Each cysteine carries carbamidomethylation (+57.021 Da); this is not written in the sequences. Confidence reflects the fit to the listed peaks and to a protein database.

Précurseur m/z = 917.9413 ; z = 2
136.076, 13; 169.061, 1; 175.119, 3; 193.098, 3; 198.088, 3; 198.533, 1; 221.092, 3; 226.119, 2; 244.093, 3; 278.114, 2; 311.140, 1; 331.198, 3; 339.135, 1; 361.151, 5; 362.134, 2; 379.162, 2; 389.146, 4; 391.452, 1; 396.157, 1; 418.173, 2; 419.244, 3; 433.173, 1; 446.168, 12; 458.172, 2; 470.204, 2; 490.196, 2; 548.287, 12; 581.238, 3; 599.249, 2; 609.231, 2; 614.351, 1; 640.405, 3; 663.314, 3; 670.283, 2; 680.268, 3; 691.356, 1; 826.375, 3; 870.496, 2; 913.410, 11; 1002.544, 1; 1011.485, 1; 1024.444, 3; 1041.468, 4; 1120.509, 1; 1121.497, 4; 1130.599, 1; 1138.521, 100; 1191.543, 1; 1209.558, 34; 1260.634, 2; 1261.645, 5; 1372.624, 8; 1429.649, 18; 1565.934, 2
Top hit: MENTVMQMETPIVSPK
Conf.: good, 90%
Error: +0.3 ppm
Intensity explained: 4%
Bonds covered: 4 of 15
Source protein: Probable queuosine precursor transporter (TPHV1_210087, A0A0B7GT85)
Order taken from the database: M1-V5, M6-M8, E9-T10, P11-V13, S14-K16
Assigned peaks: 331.20 [y3] | 640.41 [y6] | 870.50 [y8] | 1260.63 [y11] | 458.17 [b4-H2O]
Likely co-fragmented peptide: EGGYGYAPQSYDEMLR/2 at m/z 918.40, with 175.12 [y1] | 244.09 [b3] | 419.24 [y3] | 548.29 [y4] | 663.31 [y5] | 826.38 [y6] | 913.41 [y7] | 1041.47 [y8] | 1138.52 [y9] | 1209.56 [y10] | 1372.62 [y11] | 1429.65 [y12]

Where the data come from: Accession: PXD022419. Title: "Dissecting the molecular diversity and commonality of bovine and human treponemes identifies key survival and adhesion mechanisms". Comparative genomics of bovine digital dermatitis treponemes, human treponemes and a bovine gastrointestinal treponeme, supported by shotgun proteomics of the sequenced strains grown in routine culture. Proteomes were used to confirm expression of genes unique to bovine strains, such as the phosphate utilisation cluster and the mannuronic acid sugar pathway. Sample details: organism: Treponema phagedenis; material: cell pellet. Cleaved with trypsin. Note that the instrument was Q Exactive.